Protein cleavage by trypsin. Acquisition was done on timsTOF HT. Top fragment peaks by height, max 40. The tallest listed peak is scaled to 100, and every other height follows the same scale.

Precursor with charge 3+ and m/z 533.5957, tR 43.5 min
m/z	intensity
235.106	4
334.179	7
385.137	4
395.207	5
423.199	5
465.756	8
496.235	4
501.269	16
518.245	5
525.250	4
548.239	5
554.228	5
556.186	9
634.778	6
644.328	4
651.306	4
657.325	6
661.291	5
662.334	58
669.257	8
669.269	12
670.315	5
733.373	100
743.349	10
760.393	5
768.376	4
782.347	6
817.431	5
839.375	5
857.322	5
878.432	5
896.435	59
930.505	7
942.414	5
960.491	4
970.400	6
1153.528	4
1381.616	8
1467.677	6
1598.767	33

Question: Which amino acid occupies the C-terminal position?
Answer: Lysine, K.

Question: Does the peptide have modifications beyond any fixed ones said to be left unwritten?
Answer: No reportable modification.

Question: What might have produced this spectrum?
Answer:
- IGDHMDIGMKPADAK (secure, 99%)

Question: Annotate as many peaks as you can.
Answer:
y5+ 501.269
y7+ 760.393
y8+ 817.431
y9+ 930.505
y9++ 465.756
y12++ 657.325
y14++ 743.349
b4+ 423.199
b5+ 554.228
b6+ 669.269
b7+ 782.347
b8+ 839.375
b9+ 970.400
b13+ 1381.616
y14-H2O+ 1467.677
a9+ 942.414
p+ 1598.767

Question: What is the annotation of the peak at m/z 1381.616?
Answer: The signal at m/z 1381.616 corresponds to b13+, namely the first 13 residues (IGDHMDIGMKPAD), charge 1+.

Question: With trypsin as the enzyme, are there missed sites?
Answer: The peptide contains none.

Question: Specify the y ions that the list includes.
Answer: y5, y7, y8, y9, y12 and y14.